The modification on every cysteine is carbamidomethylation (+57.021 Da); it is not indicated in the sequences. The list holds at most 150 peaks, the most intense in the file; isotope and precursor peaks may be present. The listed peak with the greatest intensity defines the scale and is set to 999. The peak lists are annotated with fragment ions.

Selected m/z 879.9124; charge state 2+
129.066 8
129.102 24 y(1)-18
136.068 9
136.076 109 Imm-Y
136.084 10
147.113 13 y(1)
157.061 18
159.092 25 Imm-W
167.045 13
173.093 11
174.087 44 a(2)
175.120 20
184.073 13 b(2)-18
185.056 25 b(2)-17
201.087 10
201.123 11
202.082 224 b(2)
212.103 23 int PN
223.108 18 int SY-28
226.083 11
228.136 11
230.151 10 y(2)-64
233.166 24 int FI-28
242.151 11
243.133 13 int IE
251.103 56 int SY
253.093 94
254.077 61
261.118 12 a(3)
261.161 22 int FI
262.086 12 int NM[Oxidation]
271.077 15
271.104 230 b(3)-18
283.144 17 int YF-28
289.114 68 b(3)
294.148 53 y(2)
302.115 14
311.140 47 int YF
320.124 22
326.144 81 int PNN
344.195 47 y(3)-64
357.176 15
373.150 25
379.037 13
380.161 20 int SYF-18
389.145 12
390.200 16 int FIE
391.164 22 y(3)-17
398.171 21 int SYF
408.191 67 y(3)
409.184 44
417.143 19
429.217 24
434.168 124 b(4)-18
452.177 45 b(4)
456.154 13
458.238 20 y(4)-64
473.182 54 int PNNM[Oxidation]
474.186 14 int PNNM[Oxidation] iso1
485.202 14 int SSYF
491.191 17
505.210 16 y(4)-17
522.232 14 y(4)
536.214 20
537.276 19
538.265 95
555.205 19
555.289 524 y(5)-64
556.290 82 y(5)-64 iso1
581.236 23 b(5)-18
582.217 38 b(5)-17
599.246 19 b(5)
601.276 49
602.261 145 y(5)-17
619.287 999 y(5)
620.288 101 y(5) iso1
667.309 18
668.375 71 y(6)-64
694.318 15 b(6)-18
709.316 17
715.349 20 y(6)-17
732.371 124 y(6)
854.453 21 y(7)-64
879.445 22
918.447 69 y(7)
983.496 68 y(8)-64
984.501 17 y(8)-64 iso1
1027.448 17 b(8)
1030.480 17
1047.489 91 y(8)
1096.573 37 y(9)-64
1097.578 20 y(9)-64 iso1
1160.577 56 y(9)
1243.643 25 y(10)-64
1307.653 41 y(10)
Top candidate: NSSYFIEWIPNNM[Oxidation]K, near certain, 99%
Mods: oxidation on M13; Monoisotopic mass: 1757.8083 Da; Share of listed intensity explained: 84%; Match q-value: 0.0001; From protein: Tubulin beta chain (PANT1444_LOCUS3371, A0A7S0E3J5); Taxon: Phaeocystis antarctica; Observed mass: 1757.810 Da; Order taken from the database: N1-S2

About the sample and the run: The sample comes from Phaeocystis antarctica. Protease used: trypsin. Instrument for these spectra: Q Exactive.